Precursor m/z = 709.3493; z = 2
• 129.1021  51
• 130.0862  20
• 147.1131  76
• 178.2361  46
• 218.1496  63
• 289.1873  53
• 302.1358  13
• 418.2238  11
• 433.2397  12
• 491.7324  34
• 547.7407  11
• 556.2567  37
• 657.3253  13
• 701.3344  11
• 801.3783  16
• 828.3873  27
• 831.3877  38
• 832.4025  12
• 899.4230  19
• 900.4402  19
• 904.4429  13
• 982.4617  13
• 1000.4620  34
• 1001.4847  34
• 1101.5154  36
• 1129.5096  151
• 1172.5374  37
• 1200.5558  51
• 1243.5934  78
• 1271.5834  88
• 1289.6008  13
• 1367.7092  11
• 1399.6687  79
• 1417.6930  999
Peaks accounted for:
  147.1131 y1
  218.1496 y2
  289.1873 y3
  418.2238 y4
  657.3253 b5
  828.3873 b7
  899.4230 b8
  1000.4620 b9
  1129.5096 b10
  1200.5558 b11
  1271.5834 b12
  129.1021 y1-H2O
  130.0862 y1-NH3
  982.4617 b9-H2O
  491.7324 b9-H2O(2+)
  556.2567 b10-H2O(2+)
  1101.5154 a10
  1243.5934 a12
  1417.6930 parent
  302.1358 int ATE
Best candidate: IREEEGNATEAAK (99%)
Formula: C57H96N18O24; Explained intensity: 84%; Bonds covered: 7 of 12; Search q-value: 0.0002; Protein match: 26S proteasome non-ATPase regulatory subunit 12 (LOC113491986, A0A7E5V9S2); Location: 155-167; Species: Trichoplusia ni; Stretches of unproven order: I1-E5, G6-N7

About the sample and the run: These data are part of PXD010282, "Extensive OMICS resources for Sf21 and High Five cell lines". Species listed for the study: Spodoptera frugiperda and Trichoplusia ni. Sample conditions: strain: High Five; material: cells; extract: tryptic peptides, high pH reversed-phase prefractionated; method: MaxQuant Andromeda peak list, HCD FTMS. The proteins were cleaved with trypsin. Fragment m/z values are singly charged equivalents where a charge could be assigned, and as recorded otherwise.